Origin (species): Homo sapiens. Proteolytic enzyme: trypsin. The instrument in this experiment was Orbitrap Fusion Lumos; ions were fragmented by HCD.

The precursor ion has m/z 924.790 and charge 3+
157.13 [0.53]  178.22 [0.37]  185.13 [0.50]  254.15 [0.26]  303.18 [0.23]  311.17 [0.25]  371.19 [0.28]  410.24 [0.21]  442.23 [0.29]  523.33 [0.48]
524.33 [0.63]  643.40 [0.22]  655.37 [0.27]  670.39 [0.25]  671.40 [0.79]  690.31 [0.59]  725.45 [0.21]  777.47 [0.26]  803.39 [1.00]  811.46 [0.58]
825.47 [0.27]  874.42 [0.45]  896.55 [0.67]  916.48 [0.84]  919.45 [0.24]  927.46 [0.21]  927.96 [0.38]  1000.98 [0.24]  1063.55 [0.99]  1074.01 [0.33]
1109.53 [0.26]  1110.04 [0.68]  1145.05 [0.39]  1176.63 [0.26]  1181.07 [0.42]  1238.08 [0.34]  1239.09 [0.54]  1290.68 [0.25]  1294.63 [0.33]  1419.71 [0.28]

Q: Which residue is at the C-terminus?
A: Arginine [R].

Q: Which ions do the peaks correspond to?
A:
a2: 157.13
b2: 185.13
y2: 303.18
int LDAA: 371.19
y5: 690.31
y6: 803.39
y7: 916.48
y8: 1063.55
y16++: 1074.01
y17++: 1109.53
y17++ iso1: 1110.04
y18++: 1145.05
y9: 1176.63
y20++: 1238.08
y10: 1290.68
y21++: 1294.63
y11: 1419.71

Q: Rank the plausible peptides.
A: ALLDAAAFYC[+57.0215]EKENLFILEEEQR (99%)

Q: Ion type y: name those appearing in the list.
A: y2, y5, y6, y7, y8, y9, y10, y11, y16, y17, y18, y20 and y21.

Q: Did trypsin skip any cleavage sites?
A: Yes: after K12 (1 in all).